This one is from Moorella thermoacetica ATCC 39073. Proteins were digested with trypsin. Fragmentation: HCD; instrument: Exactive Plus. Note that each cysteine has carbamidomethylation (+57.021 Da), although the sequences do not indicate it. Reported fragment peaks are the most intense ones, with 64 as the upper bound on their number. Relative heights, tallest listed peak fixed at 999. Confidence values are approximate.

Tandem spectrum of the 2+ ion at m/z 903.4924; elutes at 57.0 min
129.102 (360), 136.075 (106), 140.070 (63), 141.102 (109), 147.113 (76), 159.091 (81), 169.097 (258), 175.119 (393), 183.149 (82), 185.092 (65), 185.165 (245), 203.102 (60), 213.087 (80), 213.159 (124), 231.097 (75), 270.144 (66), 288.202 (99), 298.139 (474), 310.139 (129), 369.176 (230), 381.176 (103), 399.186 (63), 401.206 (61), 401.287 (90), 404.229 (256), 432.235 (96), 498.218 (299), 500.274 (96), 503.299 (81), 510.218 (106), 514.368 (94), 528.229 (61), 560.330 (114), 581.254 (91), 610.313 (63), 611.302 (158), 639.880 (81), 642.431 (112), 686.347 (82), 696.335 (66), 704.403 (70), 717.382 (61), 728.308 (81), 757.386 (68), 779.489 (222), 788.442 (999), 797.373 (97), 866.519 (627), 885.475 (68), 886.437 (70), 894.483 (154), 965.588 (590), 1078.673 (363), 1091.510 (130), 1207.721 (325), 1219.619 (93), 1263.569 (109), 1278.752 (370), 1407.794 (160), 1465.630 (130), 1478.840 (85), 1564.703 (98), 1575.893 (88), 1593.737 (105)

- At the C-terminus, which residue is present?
  The residue is arginine (R).

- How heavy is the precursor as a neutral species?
  By the relation M = (m/z − 1.00728) × 2, M is 1804.970 Da.

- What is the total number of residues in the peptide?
  Length: 16 residues.

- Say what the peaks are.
  175.119 y1 +R
288.202 y2 +L
401.287 y3 +L
514.368 y4 +L
642.431 y5 +Q
779.489 y6 +H
866.519 y7 +S
965.588 y8 +V
1078.673 y9 +I
1207.721 y10 +E
1278.752 y11 +A
639.880 y11 2+
1407.794 y12 +E
704.403 y12 2+
1478.840 y13 +A
1575.893 y14 +P
788.442 y14 2+
231.097 b2 +ET
399.186 b4 +PA
528.229 b5 +E
728.308 b7 +AE
213.087 b2-H2O
310.139 b3-H2O
381.176 b4-H2O
510.218 b5-H2O
581.254 b6-H2O
203.102 a2
894.483 p-H2O 2+
141.102 int. PA-CO
169.097 int. PA
185.165 int. IV-CO
213.159 int. IV
270.144 int. TPA
298.139 int. PAE
369.176 int. PAEA
498.218 int. PAEAE
611.302 int. PAEAEI

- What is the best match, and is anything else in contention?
  ETPAEAEIVSHQLLLR
Confidence: 99%
Also possible: none close

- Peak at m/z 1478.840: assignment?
  m/z 1478.840 is labelled y13, which refers to the last 13 residues (AEAEIVSHQLLLR), charge 1+.

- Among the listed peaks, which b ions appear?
  b2, b4, b5 and b7.

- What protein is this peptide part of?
  Proline--tRNA ligase (proS, Q2RJN1), residues 13 to 28 (not unique: other genes encoding it, 1).

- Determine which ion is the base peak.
  Peak m/z 788.442 -> y14 2+: the last 14 residues (PAEAEIVSHQLLLR), charge 2+.